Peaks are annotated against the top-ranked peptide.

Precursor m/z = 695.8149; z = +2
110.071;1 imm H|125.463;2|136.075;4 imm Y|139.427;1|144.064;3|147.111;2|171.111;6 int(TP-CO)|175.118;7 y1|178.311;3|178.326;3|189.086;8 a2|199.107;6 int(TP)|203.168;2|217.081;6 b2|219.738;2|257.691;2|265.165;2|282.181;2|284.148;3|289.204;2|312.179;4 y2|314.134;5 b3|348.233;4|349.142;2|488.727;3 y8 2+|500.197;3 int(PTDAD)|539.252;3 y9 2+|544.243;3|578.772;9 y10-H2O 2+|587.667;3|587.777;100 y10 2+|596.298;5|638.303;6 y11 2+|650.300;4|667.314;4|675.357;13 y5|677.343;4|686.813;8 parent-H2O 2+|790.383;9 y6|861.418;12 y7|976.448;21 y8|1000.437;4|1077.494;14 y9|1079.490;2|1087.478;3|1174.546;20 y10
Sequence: DTPTDADSYLHR, probability 99%
Precursor mass error: -0.6 ppm
Intensity explained: 80%
Bond coverage: 9 of 11
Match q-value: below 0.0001
Measured neutral mass: 1389.615 Da
Stretches of unproven order: S8-L10

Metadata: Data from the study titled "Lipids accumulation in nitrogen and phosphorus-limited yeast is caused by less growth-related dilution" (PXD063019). Species listed for the study: Yarrowia lipolytica and Rhodotorula toruloides. Recorded for this sample: strain: IFO0880; material: cells; method: label-free data-dependent acquisition, Orbitrap Fusion Lumos. The protease here was trypsin. Fragmentation = HCD.